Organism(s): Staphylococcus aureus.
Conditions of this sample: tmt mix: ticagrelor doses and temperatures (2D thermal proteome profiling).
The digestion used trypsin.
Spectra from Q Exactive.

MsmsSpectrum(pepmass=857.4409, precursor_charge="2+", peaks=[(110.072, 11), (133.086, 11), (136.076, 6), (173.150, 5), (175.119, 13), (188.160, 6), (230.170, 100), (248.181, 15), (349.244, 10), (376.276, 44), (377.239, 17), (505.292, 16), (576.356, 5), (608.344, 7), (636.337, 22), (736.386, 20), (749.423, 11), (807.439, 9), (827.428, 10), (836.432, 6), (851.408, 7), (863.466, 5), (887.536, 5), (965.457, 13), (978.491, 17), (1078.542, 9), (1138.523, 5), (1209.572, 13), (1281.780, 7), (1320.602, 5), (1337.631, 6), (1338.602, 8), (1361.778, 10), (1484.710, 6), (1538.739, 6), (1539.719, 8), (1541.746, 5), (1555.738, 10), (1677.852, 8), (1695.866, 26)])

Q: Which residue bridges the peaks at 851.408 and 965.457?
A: The spacing of 114.049 matches asparagine (N), whose residue mass is 114.043.

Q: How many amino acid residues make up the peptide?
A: Residues: 10.

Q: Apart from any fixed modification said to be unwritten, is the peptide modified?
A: Yes, a TMT 6/10/11-plex tag on the N-terminus, carbamidomethylation on C7 and a TMT 6/10/11-plex tag on K10.

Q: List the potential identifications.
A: [TMT6plex]-FQMINDC[Carbamidomethyl]AEK[TMT6plex]
Match probability: 99%

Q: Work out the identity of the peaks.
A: 376.276 -> y1; 576.356 -> y3; 736.386 -> y4; 851.408 -> y5; 965.457 -> y6; 1078.542 -> y7; 1337.631 -> y9; 377.239 -> b1; 636.337 -> b3; 749.423 -> b4; 863.466 -> b5; 978.491 -> b6; 1138.523 -> b7; 1338.602 -> b9; 1320.602 -> b9-H2O; 349.244 -> a1; 608.344 -> a3; 230.170 -> cleaved tag

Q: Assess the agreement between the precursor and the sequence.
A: Theoretical m/z 857.4389; mass error +2.4 ppm.

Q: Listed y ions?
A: y1, y3, y4, y5, y6, y7 and y9.